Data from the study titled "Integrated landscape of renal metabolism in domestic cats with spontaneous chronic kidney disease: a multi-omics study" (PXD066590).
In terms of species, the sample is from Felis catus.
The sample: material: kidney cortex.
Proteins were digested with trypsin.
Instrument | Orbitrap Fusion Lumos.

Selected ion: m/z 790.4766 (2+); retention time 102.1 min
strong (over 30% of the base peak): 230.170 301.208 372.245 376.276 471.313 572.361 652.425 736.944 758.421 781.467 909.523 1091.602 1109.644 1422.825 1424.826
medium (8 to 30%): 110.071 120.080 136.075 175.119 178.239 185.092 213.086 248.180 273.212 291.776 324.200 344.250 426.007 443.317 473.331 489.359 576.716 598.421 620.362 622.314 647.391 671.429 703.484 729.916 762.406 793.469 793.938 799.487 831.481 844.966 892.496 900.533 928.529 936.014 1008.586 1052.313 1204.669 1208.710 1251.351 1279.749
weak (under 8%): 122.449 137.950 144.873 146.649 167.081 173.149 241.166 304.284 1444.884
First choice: [TMT6plex]-AAVTVQEYLK[TMT6plex]
Reliability: secure, 99%
Modifications: a TMT 6/10/11-plex tag on the N-terminus and a TMT 6/10/11-plex tag on K10
Precursor mass error: -0.0 ppm
Intensity explained: 60%
Backbone bonds with an ion: 9 of 9
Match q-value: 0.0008
Source protein: Villin-1 (VIL1, A0ABI7YPH3)
Position in protein: 674-683
Termini: one end was not made by the enzyme
Residues the ladder does not order: none
Matched peaks:
tag ion	230.17
y1	376.28
b3	471.31
b2	372.25
b4	572.36
y7	1109.64
b1	301.21
y4	781.47
b8	1091.60
y3	652.43
y5	909.52
b7	928.53
b5	671.43
y2	489.36
b6	799.49
a1	273.21
y8	1208.71
y5-NH3	892.50
a3	443.32
y6	1008.59
y9	1279.75
a2	344.25
a7	900.53
b9	1204.67
immonium Y	136.08